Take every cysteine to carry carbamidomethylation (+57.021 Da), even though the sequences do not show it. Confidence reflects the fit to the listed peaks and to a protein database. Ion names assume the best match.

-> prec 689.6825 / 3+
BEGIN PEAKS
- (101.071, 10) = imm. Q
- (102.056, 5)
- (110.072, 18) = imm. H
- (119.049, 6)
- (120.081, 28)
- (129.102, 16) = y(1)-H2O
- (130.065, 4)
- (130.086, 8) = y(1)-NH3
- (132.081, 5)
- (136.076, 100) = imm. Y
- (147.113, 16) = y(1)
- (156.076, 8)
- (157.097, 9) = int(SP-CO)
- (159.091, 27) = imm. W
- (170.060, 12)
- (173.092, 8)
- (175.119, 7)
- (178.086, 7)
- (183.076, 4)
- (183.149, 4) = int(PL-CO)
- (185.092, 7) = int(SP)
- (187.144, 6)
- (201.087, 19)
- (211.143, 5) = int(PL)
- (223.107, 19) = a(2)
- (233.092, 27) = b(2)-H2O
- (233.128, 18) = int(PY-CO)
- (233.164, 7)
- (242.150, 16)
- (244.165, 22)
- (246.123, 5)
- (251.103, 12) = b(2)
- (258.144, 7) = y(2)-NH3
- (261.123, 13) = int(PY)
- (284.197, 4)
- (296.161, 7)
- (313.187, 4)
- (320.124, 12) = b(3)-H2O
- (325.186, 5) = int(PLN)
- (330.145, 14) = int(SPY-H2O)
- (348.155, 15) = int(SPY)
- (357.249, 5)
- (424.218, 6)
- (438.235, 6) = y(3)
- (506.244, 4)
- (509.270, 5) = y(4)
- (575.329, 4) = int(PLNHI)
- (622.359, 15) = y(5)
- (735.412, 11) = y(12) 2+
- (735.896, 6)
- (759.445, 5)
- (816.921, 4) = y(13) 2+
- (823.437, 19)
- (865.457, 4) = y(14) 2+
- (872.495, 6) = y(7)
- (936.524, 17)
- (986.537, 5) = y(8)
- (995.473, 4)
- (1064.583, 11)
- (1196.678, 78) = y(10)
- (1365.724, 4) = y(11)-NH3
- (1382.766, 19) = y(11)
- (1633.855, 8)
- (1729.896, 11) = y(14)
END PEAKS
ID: YSSPYSWPLNHILAYQK, very high
Mods: none
Calculated mass: 2066.0262 Da
Precursor error: -0.2 ppm
Backbone bonds with an ion: 12 of 16
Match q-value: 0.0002
Measured neutral mass: 2066.026 Da
Residues the ladder does not order: Y1-S2, P8-L9, H11-I12, Y15-Q16

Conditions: Species of origin: Danio rerio. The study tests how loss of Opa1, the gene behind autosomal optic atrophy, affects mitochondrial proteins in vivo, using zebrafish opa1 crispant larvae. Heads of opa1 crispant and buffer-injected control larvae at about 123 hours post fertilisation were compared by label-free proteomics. Proteolysis was carried out with trypsin. Data acquired on Q Exactive. Multiply charged fragments may be listed at their singly charged m/z, since the data were charge-deconvoluted.